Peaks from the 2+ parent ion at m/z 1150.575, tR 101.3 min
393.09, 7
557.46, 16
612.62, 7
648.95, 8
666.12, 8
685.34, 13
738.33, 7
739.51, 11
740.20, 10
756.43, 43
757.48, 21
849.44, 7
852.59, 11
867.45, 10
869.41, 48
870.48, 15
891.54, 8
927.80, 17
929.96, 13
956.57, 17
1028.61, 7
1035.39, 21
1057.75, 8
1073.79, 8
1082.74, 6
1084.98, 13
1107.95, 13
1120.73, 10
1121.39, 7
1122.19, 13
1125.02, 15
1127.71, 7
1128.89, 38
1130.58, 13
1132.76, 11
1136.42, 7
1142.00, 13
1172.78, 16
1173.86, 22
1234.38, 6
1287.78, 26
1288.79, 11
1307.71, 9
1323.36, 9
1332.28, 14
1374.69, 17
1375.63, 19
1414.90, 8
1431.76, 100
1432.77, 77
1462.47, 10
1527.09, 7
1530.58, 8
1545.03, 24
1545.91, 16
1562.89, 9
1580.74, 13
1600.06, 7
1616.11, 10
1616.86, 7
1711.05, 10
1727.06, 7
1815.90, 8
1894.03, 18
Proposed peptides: {"(+57.02)-SPWEQAIGSDPELLEALYPK": "40%"}
Observed mass: 2299.135 Da
Peak labels: b4 = 557.46 | b5 = 685.34 | b6-18 = 738.33 | b6-17 = 739.51 | b6 = 756.43 | b6+i = 757.48 | b7-17 = 852.59 | b7 = 869.41 | b7+i = 870.48 | y9-18 = 1057.75 | b10 = 1128.89 | p-18^2 = 1142.00 | y10 = 1172.78 | y11 = 1287.78 | y11+i = 1288.79 | y12 = 1374.69 | y13-17 = 1414.90 | y13 = 1431.76 | y13+i = 1432.77 | y14-18 = 1527.09 | y14 = 1545.03 | y14+i = 1545.91 | b14-18 = 1562.89 | b14 = 1580.74 | y15 = 1616.11 | y16-17 = 1727.06 | b17 = 1894.03

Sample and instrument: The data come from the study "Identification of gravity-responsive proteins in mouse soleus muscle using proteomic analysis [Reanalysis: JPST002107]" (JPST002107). Origin (species): Mus musculus. Conditions of this sample: strain: C57BL/6J; material: soleus muscle; treatment: hindlimb unloading. Protein digestion was performed with trypsin. Mass spectrometer used: LTQ Orbitrap Elite. MS2 resolution: low (0.5 m/z tolerance).